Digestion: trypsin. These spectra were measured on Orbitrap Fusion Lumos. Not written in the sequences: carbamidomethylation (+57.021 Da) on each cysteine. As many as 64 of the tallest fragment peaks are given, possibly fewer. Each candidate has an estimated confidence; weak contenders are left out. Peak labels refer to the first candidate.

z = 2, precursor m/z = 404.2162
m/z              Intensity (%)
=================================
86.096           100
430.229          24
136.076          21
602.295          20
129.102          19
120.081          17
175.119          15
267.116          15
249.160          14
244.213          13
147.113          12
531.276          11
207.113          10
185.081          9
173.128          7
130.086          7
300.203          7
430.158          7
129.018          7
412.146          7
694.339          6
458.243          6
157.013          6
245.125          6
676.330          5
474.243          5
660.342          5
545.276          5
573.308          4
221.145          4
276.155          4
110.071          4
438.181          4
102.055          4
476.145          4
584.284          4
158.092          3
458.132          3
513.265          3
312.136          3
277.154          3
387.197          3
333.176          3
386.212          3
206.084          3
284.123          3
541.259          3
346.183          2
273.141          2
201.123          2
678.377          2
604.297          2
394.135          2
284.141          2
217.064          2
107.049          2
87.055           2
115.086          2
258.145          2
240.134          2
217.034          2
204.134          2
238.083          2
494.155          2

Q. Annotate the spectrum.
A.
mz,ion
147.11,y1 +K
276.16,y2 +E
333.18,y3 +G
430.23,y4 +P
531.28,y5 +T
694.34,y6 +Y
277.15,b2 +IY
129.10,y1-H2O
130.09,y1-NH3
258.15,y2-H2O
513.27,y5-H2O
676.33,y6-H2O
249.16,a2
284.12,int. PGE
86.10,L/I immonium
102.06,E immonium
136.08,Y immonium

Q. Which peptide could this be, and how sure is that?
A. IYTPGEK, 0.99

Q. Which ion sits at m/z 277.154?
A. m/z 277.154 is b2: the first 2 residues (IY), charge 1+.

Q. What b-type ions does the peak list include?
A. b2.